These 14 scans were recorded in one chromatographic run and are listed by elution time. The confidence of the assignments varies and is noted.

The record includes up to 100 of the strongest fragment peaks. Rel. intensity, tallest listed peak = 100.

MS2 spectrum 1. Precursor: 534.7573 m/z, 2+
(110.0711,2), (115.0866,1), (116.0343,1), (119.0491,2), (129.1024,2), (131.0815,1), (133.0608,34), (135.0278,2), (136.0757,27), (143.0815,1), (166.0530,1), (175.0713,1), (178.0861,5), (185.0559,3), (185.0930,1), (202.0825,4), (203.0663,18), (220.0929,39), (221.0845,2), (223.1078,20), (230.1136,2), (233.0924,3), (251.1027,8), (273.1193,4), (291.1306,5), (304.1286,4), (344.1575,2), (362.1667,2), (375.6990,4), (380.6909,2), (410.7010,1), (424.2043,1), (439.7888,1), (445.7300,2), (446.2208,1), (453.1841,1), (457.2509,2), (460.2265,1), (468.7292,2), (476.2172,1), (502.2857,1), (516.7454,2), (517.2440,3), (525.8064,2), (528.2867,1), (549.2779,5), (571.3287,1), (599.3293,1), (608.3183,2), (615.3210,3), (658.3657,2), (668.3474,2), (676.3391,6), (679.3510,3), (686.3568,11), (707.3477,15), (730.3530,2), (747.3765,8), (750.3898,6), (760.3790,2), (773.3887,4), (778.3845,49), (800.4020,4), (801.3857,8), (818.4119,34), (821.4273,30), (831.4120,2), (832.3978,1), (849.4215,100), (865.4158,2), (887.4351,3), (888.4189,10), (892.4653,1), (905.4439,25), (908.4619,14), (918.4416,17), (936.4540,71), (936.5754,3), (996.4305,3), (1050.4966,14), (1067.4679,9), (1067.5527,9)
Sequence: YSAARSAAASN, 99%
Formula: C43H69N15O17
Theoretical neutral mass: 1067.4996 Da
Matched intensity: 84%
Peaks accounted for:
133.0608 → y1+
220.0929 → y2+
291.1306 → y3+
362.1667 → y4+
676.3391 → y7+
747.3765 → y8+
818.4119 → y9+
905.4439 → y10+
251.1027 → b2+
549.2779 → b5+
707.3477 → b7+
778.3845 → b8+
849.4215 → b9+
936.4540 → b10+
468.7292 → b10++
116.0343 → y1-NH3+
202.0825 → y2-H2O+
203.0663 → y2-NH3+
273.1193 → y3-H2O+
344.1575 → y4-H2O+
730.3530 → y8-NH3+
800.4020 → y9-H2O+
801.3857 → y9-NH3+
887.4351 → y10-H2O+
888.4189 → y10-NH3+
233.0924 → b2-H2O+
304.1286 → b3-H2O+
760.3790 → b8-H2O+
380.6909 → b8-H2O++
831.4120 → b9-H2O+
832.3978 → b9-NH3+
918.4416 → b10-H2O+
223.1078 → a2+
679.3510 → a7+
750.3898 → a8+
821.4273 → a9+
908.4619 → a10+
115.0866 → int AA-CO
143.0815 → int AA
230.1136 → int SAA
136.0757 → imm(Y)

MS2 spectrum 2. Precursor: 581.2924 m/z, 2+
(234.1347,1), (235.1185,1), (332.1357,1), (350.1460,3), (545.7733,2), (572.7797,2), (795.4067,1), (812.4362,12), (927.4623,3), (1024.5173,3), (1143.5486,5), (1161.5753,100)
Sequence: HPDPERRPSA, 90%
Formula: C48H76N18O16
Theoretical neutral mass: 1160.5687 Da
Matched intensity: 94%
Peaks accounted for:
812.4362 → y7+
927.4623 → y8+
1024.5173 → y9+
235.1185 → b2+
350.1460 → b3+
795.4067 → y7-NH3+
332.1357 → b3-H2O+
572.7797 → prec-NH3++
1161.5753 → prec+

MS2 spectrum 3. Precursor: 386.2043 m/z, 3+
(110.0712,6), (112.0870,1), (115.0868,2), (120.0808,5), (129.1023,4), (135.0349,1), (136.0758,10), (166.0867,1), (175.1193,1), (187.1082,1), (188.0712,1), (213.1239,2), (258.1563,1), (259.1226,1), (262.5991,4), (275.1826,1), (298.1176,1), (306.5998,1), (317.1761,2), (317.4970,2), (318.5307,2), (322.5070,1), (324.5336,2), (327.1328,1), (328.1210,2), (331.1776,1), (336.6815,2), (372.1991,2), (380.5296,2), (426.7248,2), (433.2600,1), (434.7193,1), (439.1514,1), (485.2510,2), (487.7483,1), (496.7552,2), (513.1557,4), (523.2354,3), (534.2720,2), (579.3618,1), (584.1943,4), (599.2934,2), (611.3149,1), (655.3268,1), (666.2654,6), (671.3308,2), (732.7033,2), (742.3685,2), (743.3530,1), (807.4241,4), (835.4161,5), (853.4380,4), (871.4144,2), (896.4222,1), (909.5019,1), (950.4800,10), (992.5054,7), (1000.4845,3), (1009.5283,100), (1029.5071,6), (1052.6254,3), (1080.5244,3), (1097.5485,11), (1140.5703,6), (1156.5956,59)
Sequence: RTRGSNYRF, 90%
Formula: C49H77N19O14
Theoretical neutral mass: 1155.5897 Da
Matched intensity: 30%
Peaks accounted for:
166.0867 → y1+
485.2510 → y3+
599.2934 → y4+
743.3530 → y6+
1000.4845 → y8+
258.1563 → b2+
336.6815 → b6++
835.4161 → b7+
655.3268 → b6-NH3+
487.7483 → b8-NH3++
807.4241 → a7+
380.5296 → prec-NH3+++
1156.5956 → prec+
112.0870 → imm(R-NH3)
120.0808 → imm(F)
136.0758 → imm(Y)

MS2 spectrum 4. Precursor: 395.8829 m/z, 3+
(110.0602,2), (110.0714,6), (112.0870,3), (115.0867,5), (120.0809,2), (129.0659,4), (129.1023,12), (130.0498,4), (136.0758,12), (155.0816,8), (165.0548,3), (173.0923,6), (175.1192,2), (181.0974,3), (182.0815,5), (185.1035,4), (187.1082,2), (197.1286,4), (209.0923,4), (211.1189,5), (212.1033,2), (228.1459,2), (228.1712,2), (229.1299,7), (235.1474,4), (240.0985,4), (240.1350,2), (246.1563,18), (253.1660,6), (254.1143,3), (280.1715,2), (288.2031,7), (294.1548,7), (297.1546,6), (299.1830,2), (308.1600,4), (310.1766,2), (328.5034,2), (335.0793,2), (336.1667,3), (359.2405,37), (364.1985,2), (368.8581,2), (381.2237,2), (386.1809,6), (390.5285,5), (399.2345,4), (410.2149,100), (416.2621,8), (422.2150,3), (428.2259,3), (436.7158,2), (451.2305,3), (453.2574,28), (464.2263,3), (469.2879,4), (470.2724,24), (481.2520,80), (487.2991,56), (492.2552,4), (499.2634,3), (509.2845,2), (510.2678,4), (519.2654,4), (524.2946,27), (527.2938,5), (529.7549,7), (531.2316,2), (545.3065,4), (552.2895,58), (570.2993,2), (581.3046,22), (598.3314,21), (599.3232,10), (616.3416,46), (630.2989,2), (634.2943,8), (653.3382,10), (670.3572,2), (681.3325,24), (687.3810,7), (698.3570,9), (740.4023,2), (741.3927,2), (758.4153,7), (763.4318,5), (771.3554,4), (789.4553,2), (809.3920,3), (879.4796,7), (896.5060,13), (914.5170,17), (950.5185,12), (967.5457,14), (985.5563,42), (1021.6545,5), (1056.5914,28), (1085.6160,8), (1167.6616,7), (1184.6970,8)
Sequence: EAARAAEQLRA, 99%
Formula: C48H84N18O17
Theoretical neutral mass: 1184.6262 Da
Matched intensity: 63%
Peaks accounted for:
246.1563 → y2+
359.2405 → y3+
487.2991 → y4+
616.3416 → y5+
687.3810 → y6+
758.4153 → y7+
914.5170 → y8+
985.5563 → y9+
1056.5914 → y10+
428.2259 → b4+
499.2634 → b5+
570.2993 → b6+
228.1459 → y2-H2O+
229.1299 → y2-NH3+
469.2879 → y4-H2O+
470.2724 → y4-NH3+
598.3314 → y5-H2O+
670.3572 → y6-NH3+
740.4023 → y7-H2O+
741.3927 → y7-NH3+
896.5060 → y8-H2O+
967.5457 → y9-H2O+
254.1143 → b3-H2O+
410.2149 → b4-H2O+
481.2520 → b5-H2O+
552.2895 → b6-H2O+
681.3325 → b7-H2O+
809.3920 → b8-H2O+
173.0923 → a2+
299.1830 → int AAR
527.2938 → int EQLR
112.0870 → imm(R-NH3)

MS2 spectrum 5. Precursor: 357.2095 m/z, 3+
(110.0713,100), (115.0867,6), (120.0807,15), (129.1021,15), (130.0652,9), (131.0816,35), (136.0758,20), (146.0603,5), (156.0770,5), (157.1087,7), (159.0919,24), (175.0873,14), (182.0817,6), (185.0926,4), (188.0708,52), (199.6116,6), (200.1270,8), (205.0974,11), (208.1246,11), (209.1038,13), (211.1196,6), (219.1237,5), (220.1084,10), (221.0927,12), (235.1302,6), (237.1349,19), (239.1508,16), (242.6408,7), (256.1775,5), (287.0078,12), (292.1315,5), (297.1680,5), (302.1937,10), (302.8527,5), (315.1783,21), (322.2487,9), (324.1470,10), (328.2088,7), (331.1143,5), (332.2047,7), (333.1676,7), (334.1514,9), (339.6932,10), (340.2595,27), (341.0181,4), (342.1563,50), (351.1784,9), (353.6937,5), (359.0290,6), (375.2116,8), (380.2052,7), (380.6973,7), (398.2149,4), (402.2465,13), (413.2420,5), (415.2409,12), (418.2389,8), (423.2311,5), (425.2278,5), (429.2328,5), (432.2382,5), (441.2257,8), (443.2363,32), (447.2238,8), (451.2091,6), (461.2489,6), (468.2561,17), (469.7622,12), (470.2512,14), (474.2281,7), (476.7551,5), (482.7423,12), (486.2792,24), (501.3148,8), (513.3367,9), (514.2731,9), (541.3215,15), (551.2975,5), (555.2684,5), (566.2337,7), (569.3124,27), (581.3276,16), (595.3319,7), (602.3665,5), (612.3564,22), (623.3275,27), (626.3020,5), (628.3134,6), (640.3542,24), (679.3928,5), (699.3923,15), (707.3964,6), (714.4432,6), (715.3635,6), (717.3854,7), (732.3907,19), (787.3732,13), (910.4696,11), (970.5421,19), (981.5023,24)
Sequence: VRPDTVRNL, 90%
Formula: C45H80N16O14
Theoretical neutral mass: 1068.6040 Da
Matched intensity: 10%
Peaks accounted for:
402.2465 → y3+
501.3148 → y4+
602.3665 → y5+
717.3854 → y6+
970.5421 → y8+
256.1775 → b2+
468.2561 → b4+
469.7622 → b8++
239.1508 → b2-NH3+
120.0807 → b2-NH3++
551.2975 → b5-H2O+
461.2489 → b8-NH3++
Probable second peptide in the scan: SARQANVHW (3+, m/z 356.85): y1+ 205.0974, b3+ 315.1783, y2+ 342.1563, y3+ 441.2257, b4+ 443.2363, b5+ 514.2731, y4+ 555.2684, y5+ 626.3020, b6+ 628.3134, y7+ 910.4696, y8+ 981.5023

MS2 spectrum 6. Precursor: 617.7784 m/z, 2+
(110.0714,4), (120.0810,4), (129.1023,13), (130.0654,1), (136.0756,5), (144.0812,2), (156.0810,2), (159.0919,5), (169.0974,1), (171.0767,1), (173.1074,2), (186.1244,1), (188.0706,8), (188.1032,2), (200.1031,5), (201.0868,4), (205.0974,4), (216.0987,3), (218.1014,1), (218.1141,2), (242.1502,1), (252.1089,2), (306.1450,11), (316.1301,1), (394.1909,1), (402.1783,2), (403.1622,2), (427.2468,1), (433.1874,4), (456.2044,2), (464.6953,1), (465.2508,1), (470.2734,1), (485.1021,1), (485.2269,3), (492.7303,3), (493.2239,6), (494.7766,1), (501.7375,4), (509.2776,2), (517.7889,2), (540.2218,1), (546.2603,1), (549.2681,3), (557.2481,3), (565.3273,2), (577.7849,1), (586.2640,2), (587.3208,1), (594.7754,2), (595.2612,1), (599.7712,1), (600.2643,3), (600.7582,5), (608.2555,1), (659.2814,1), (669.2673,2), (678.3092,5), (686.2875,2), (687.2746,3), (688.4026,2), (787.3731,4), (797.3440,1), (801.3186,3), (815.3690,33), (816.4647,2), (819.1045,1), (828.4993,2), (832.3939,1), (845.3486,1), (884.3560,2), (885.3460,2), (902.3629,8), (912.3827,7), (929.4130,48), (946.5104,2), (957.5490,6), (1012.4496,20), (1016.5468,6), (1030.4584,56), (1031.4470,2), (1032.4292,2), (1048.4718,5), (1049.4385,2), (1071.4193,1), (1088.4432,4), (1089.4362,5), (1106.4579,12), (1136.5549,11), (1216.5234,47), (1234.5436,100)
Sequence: KGFSEEHNTW, 99%
Formula: C55H75N15O18
Theoretical neutral mass: 1233.5415 Da
Matched intensity: 64%
Peaks accounted for:
205.0974 → y1+
306.1450 → y2+
557.2481 → y4+
686.2875 → y5+
902.3629 → y7+
1049.4385 → y8+
1106.4579 → y9+
186.1244 → b2+
549.2681 → b5+
678.3092 → b6+
815.3690 → b7+
929.4130 → b8+
1030.4584 → b9+
402.1783 → y3-H2O+
403.1622 → y3-NH3+
540.2218 → y4-NH3+
669.2673 → y5-NH3+
884.3560 → y7-H2O+
885.3460 → y7-NH3+
1088.4432 → y9-H2O+
1089.4362 → y9-NH3+
169.0974 → b2-NH3+
912.3827 → b8-NH3+
456.2044 → b8-H2O++
1012.4496 → b9-H2O+
787.3731 → a7+
1234.5436 → prec+
188.1032 → int NT-CO
216.0987 → int NT
252.1089 → int HN
110.0714 → imm(H)
120.0810 → imm(F)
159.0919 → imm(W)

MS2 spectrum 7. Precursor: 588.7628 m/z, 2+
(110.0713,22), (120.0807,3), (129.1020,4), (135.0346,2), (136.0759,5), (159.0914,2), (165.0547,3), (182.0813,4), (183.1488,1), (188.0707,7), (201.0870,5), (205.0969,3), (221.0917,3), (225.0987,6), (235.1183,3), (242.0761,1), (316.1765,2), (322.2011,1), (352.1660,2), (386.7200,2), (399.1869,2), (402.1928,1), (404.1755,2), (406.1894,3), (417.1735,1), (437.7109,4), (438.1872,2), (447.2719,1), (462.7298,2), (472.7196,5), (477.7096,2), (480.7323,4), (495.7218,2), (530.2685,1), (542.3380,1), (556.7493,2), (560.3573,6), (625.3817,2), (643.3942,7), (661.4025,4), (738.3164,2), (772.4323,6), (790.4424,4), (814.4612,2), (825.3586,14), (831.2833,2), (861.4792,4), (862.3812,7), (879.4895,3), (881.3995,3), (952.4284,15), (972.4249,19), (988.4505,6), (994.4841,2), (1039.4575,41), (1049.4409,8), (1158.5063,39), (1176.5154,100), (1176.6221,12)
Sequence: HSNSRNEFW, 98%
Formula: C51H69N17O16
Theoretical neutral mass: 1175.5108 Da
Matched intensity: 55%
Peaks accounted for:
205.0969 → y1+
352.1660 → y2+
952.4284 → y7+
1039.4575 → y8+
225.0987 → b2+
825.3586 → b7+
972.4249 → b8+
404.1755 → b7-H2O++
477.7096 → b8-H2O++
1176.5154 → prec+
110.0713 → imm(H)
120.0807 → imm(F)
159.0914 → imm(W)

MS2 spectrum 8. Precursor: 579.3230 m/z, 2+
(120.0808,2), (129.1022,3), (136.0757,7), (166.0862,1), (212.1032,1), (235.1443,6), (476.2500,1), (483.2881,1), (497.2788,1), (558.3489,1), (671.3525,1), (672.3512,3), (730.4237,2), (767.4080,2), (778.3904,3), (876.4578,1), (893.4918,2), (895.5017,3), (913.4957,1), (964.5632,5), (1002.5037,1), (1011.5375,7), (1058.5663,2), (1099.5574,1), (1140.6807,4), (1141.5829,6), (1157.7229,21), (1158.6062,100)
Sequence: VYKKYPNVF, 90%
Formula: C58H84N12O13
Theoretical neutral mass: 1156.6281 Da
Matched intensity: 14%
Peaks accounted for:
166.0862 → y1+
476.2500 → y4+
767.4080 → y6+
895.5017 → y7+
1058.5663 → y8+
893.4918 → b7+
876.4578 → b7-NH3+
235.1443 → a2+
120.0808 → imm(F)
136.0757 → imm(Y)

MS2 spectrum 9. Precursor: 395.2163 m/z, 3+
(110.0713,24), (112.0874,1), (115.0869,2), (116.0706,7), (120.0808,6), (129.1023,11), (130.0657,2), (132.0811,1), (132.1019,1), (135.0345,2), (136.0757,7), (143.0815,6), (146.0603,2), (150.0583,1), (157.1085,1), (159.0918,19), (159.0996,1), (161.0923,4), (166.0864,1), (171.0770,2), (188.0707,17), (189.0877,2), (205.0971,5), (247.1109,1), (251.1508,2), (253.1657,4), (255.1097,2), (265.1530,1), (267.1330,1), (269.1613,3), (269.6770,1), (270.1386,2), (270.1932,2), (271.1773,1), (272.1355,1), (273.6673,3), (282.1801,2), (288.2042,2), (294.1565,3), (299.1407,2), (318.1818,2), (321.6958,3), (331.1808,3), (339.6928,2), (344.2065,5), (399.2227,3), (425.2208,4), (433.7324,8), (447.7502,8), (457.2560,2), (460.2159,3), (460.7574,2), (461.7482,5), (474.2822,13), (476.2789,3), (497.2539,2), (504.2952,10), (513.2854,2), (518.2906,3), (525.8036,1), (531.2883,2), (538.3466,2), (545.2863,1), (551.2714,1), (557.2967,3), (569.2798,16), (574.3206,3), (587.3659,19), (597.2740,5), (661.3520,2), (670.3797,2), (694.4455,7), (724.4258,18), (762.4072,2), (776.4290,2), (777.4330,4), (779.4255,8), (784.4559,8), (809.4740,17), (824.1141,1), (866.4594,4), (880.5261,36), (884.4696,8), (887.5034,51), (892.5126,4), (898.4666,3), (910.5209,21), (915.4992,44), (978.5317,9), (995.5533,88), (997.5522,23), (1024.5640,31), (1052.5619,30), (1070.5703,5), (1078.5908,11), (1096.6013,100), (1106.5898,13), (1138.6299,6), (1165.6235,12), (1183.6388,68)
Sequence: STDRHIRLW, 99%
Formula: C52H82N18O14
Theoretical neutral mass: 1182.6258 Da
Matched intensity: 50%
Peaks accounted for:
205.0971 → y1+
318.1818 → y2+
474.2822 → y3+
587.3659 → y4+
724.4258 → y5+
880.5261 → y6+
995.5533 → y7+
1096.6013 → y8+
189.0877 → b2+
460.2159 → b4+
597.2740 → b5+
299.1407 → b5++
866.4594 → b7+
433.7324 → b7++
457.2560 → y3-NH3+
978.5317 → y7-NH3+
1078.5908 → y8-H2O+
171.0770 → b2-H2O+
425.2208 → b7-NH3++
161.0923 → a2+
569.2798 → a5+
1183.6388 → prec+
251.1508 → int HI
270.1932 → int IR
272.1355 → int DR
110.0713 → imm(H)
112.0874 → imm(R-NH3)
159.0918 → imm(W)

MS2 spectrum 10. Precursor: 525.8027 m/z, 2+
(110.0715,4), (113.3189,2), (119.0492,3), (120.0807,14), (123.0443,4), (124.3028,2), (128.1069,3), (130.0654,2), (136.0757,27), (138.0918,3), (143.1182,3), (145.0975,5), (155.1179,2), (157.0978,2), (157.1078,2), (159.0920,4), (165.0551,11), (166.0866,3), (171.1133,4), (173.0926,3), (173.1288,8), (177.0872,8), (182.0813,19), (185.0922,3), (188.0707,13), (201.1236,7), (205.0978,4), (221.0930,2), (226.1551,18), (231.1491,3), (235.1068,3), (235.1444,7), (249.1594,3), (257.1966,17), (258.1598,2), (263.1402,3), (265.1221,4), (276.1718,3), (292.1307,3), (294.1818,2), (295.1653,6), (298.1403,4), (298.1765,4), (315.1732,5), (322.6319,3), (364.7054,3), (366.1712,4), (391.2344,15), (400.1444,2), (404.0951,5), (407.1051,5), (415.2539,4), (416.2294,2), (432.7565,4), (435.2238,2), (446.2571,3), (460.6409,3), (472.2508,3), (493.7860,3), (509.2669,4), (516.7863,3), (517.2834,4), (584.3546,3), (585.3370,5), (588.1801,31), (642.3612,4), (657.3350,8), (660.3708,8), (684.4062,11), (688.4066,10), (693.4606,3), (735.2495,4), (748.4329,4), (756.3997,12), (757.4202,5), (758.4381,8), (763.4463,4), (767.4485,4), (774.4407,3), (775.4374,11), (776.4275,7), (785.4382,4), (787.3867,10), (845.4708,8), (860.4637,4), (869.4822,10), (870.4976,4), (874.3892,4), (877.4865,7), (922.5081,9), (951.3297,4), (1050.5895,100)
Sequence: KFSPVTPKF, 90%
Formula: C52H79N11O12
Theoretical neutral mass: 1049.5910 Da
Matched intensity: 14%
Peaks accounted for:
166.0866 → y1+
294.1818 → y2+
391.2344 → y3+
688.4066 → y6+
775.4374 → y7+
922.5081 → y8+
276.1718 → b2+
660.3708 → b6+
757.4202 → b7+
258.1598 → b2-H2O+
642.3612 → b6-H2O+
120.0807 → imm(F)

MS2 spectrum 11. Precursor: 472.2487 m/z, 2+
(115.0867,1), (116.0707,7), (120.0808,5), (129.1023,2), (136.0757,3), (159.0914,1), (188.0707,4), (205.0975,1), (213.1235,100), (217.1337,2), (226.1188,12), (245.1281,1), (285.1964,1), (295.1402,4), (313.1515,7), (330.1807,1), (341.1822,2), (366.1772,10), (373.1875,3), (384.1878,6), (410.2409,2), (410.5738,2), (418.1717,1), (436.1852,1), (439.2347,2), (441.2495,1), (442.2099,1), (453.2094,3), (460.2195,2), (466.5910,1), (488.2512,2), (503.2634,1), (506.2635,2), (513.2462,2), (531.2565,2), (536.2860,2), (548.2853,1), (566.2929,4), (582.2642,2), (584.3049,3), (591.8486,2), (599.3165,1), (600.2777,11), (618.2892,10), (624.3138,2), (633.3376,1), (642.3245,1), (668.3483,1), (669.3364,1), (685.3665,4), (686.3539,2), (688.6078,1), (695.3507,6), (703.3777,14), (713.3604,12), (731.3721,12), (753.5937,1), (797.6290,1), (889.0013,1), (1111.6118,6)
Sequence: FPQSASLPP, 99%
Formula: C44H66N10O13
Theoretical neutral mass: 942.4811 Da
Matched intensity: 71%
Peaks accounted for:
116.0707 → y1+
213.1235 → y2+
245.1281 → b2+
373.1875 → b3+
460.2195 → b4+
531.2565 → b5+
618.2892 → b6+
731.3721 → b7+
442.2099 → b4-H2O+
513.2462 → b5-H2O+
600.2777 → b6-H2O+
713.3604 → b7-H2O+
217.1337 → a2+
503.2634 → a5+
703.3777 → a7+
226.1188 → int PQ
295.1402 → int PQS-H2O
313.1515 → int PQS
384.1878 → int PQSA
584.3049 → int PQSASL
120.0808 → imm(F)

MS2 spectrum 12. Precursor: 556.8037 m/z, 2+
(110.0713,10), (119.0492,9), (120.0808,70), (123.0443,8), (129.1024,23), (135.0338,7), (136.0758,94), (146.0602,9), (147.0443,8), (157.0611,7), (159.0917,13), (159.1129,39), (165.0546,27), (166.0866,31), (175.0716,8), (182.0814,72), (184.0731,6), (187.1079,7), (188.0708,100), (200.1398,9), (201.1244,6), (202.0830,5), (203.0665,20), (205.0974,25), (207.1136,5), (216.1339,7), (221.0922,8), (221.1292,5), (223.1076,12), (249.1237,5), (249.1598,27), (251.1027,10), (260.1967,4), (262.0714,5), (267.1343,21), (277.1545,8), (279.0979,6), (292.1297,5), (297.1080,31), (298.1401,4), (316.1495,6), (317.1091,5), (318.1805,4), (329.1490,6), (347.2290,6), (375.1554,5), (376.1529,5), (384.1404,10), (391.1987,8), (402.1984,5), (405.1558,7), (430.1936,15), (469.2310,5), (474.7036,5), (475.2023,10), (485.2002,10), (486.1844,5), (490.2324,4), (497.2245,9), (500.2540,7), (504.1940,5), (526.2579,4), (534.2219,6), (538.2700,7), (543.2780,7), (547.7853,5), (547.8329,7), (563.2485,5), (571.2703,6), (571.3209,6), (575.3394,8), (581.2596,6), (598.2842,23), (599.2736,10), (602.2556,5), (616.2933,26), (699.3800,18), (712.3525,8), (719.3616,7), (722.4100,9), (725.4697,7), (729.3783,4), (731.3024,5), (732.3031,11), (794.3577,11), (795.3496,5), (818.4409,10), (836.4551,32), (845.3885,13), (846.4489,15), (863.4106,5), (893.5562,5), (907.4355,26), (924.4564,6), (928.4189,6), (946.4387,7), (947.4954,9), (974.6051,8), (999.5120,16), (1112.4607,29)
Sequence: IYNFVESKL, 99%
Formula: C53H81N11O15
Theoretical neutral mass: 1111.5914 Da
Matched intensity: 24%
Peaks accounted for:
260.1967 → y2+
347.2290 → y3+
575.3394 → y5+
722.4100 → y6+
836.4551 → y7+
999.5120 → y8+
500.2540 → y8++
277.1545 → b2+
391.1987 → b3+
538.2700 → b4+
818.4409 → y7-H2O+
249.1598 → a2+
298.1401 → int VES-H2O
316.1495 → int VES
490.2324 → int NFVE
120.0808 → imm(F)
136.0758 → imm(Y)

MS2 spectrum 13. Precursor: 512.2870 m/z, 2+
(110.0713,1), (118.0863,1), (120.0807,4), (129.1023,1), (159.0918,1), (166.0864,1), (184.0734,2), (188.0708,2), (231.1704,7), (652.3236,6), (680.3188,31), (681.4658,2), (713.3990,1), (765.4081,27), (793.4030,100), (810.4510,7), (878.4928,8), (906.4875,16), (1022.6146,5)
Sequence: ASSRMFLLV, 75% / MRASSFLIV, 10% / none of these, 15%
Another sequence also explains some of the peaks.
Peaks accounted for for the leading candidate:
118.0863 → y1+
231.1704 → y2+
680.3188 → b6+
793.4030 → b7+
906.4875 → b8+
652.3236 → a6+
765.4081 → a7+
878.4928 → a8+
120.0807 → imm(F)

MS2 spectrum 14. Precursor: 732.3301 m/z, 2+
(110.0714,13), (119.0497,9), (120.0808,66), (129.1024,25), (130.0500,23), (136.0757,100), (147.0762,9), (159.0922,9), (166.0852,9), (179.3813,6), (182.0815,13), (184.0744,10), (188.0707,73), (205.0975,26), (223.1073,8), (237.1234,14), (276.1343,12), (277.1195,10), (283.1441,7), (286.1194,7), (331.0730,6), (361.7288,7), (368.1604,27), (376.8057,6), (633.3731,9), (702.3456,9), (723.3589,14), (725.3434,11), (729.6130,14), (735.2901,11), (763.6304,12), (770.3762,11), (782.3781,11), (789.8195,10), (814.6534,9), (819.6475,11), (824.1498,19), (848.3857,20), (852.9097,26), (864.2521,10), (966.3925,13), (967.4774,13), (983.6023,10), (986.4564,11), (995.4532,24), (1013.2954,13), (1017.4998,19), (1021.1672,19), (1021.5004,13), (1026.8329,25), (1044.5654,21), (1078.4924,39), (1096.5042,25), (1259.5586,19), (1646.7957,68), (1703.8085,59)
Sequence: KSMSDDALFTYW, 90%
Formula: C67H94N14O21S
Theoretical neutral mass: 1462.6439 Da
Matched intensity: 34%
Peaks accounted for:
205.0975 → y1+
368.1604 → y2+
735.2901 → b7+
848.3857 → b8+
995.4532 → b9+
1096.5042 → b10+
1259.5586 → b11+
782.3781 → y6-H2O+
1078.4924 → b10-H2O+
120.0808 → imm(F)
136.0757 → imm(Y)
159.0922 → imm(W)

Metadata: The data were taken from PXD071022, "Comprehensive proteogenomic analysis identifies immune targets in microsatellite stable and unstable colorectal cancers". The material is from Homo sapiens. These peptides were analyzed without prior protease digestion. Mass spectrometer used: Orbitrap Ascend.